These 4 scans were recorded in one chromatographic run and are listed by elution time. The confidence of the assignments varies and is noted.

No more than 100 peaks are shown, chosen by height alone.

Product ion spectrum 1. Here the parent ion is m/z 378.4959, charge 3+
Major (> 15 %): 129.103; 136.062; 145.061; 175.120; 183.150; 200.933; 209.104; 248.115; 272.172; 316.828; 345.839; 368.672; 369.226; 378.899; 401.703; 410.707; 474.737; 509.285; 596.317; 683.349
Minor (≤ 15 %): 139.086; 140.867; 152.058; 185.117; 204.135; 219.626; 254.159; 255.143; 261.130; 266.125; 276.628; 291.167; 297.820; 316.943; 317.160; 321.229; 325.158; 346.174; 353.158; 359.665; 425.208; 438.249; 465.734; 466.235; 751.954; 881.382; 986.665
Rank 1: SGAHSSAS[+79.9663]PPR, probability 98%
Assignments: 175.120 y1 | 272.172 y2 | 369.226 y3 | 185.117 y3^2 | 145.061 b2 | 353.158 b4 | 255.143 y2-NH3 | 438.249 y4-H3PO4 | 219.626 y4-H3PO4^2 | 509.285 y5-H3PO4 | 596.317 y6-H3PO4 | 683.349 y7-H3PO4 | 410.707 y8-H3PO4^2 | 474.737 y10-H3PO4^2 | 345.839 parent-H3PO4^3 | 209.104 internal AH | 266.125 internal GAH | 346.174 parent-H3PO4^3 iso1

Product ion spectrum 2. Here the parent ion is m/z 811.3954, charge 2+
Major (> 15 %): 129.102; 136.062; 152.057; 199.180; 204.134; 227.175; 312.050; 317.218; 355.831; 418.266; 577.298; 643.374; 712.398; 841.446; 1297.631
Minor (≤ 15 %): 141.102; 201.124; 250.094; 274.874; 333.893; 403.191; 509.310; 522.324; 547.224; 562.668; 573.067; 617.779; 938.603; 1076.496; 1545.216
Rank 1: LLSGPSQES[+79.9663]PQTLGK, probability 98%
Assignments: 204.134 y2 | 317.218 y3 | 418.266 y4 | 643.374 y6 | 227.175 b2 | 129.102 y1-H2O | 712.398 y7-H3PO4 | 841.446 y8-H3PO4 | 577.298 y11-H3PO4^2 | 1297.631 y13-H3PO4 | 199.180 a2 | 201.124 internal LS

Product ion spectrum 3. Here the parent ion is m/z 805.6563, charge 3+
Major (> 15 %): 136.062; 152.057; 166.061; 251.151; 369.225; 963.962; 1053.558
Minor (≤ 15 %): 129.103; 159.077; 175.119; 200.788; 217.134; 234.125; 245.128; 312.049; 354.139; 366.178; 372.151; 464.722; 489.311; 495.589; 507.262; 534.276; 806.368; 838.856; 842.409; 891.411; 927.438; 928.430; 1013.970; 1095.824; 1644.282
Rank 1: LHDFLAHSSEES[+79.9663]EETSS[+79.9663]PPR, probability 15%; else LHDFLAHSSEESEETS[+79.9663]S[+79.9663]PPR, probability 10%; else LHDFLAHSSEESEET[+79.9663]SS[+79.9663]PPR, probability 10%; else LHDFLAHSS[+79.9663]EESEETSS[+79.9663]PPR, probability 10%; else something else, probability 55%
These differ only in where the modification sits.
Assignments, taking the likeliest candidate: 175.119 y1 | 369.225 y3 | 251.151 b2 | 366.178 b3 | 354.139 y6-NH3^2

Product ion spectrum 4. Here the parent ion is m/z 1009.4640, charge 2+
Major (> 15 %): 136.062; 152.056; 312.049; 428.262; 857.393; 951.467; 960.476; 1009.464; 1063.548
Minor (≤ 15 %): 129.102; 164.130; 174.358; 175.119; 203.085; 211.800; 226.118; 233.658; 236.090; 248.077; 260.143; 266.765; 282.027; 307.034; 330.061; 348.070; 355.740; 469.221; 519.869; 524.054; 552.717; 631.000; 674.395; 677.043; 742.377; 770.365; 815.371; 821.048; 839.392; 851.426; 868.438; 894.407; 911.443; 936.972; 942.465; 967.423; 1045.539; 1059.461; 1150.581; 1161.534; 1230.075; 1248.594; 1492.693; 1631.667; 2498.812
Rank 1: AMVSPFHSPPSTPSS[+79.9663]PGVR, probability 75%; else AMVSPFHSPPST[+79.9663]PSSPGVR, probability 5%; else AMVSPFHSPPS[+79.9663]TPSSPGVR, probability 5%; else something else, probability 15%
These differ only in where the modification sits.
Assignments, taking the likeliest candidate: 175.119 y1 | 428.262 y4 | 967.423 y9 | 1161.534 y11 | 815.371 y15^2 | 203.085 b2 | 770.365 b7 | 857.393 b8 | 1063.548 y11-H3PO4 | 1150.581 y12-H3PO4 | 839.392 b8-H2O | 1492.693 b15-H3PO4 | 960.476 parent-H3PO4^2 | 1009.464 parent^2 | 469.221 internal SPFH

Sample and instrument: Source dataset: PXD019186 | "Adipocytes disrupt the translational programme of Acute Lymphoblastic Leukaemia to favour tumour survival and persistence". Material from Homo sapiens was analysed. Proteolysis: trypsin. Which instrument? Q Exactive.